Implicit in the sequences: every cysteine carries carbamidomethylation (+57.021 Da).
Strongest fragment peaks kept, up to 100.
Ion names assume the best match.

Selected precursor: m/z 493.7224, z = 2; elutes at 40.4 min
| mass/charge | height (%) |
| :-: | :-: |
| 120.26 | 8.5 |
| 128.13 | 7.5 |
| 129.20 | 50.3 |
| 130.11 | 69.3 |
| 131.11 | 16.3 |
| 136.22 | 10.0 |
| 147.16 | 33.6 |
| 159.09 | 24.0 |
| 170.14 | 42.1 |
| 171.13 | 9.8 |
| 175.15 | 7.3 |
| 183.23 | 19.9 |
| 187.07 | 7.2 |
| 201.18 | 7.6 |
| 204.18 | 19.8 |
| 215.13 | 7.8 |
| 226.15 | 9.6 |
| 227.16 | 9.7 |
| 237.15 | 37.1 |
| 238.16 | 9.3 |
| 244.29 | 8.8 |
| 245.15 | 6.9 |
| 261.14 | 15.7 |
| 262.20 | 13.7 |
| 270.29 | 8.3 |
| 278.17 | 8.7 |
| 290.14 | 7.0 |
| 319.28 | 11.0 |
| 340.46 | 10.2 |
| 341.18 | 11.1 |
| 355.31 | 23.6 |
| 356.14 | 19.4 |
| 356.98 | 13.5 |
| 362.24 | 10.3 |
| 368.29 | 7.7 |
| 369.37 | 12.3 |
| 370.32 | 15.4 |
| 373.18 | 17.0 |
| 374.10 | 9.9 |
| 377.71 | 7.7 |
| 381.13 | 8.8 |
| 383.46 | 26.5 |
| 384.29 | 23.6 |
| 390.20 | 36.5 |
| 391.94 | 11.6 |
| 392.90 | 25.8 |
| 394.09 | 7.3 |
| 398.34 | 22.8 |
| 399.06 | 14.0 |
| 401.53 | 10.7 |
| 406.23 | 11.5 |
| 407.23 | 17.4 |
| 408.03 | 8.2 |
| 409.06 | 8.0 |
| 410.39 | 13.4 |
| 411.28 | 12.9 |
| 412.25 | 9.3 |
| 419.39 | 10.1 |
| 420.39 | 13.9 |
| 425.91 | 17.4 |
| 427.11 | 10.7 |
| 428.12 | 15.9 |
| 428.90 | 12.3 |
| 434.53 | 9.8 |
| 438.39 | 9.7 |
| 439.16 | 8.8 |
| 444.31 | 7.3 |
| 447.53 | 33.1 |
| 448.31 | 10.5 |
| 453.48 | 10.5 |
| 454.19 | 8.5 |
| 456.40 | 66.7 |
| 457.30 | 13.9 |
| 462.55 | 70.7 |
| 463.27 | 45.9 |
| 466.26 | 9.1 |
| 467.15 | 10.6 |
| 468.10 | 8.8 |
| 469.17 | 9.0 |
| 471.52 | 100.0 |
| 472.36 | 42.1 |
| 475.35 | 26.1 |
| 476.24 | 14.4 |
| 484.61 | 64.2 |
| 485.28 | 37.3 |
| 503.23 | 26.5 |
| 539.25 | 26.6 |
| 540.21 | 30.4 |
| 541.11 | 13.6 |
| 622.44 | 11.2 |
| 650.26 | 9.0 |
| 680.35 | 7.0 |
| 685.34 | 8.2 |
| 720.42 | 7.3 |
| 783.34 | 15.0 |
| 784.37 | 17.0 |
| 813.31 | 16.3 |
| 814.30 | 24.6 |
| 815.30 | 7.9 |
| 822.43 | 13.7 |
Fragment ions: y1 at 147.16, y3 at 444.31, b2 at 227.16, b3 at 355.31, b4 at 456.40, b6 at 680.35, y1-H2O at 129.20, y2-NH3 at 290.14, b4-H2O at 438.39, b7-H2O at 822.43, parent-H2O++ at 484.61, b4 iso1 at 457.30
Proposed peptide: EPQTSHCK
Confidence: 0.70
Measured neutral mass: 985.430 Da

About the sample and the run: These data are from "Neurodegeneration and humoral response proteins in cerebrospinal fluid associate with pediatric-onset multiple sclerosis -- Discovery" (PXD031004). Sample source (organism): Homo sapiens. Experimental condition: material: cerebrospinal fluid; time: first demyelinating attack. The proteins had been digested by trypsin. MS/MS acquired on Orbitrap Fusion. Fragment masses are of low resolution, good to about 0.5 m/z.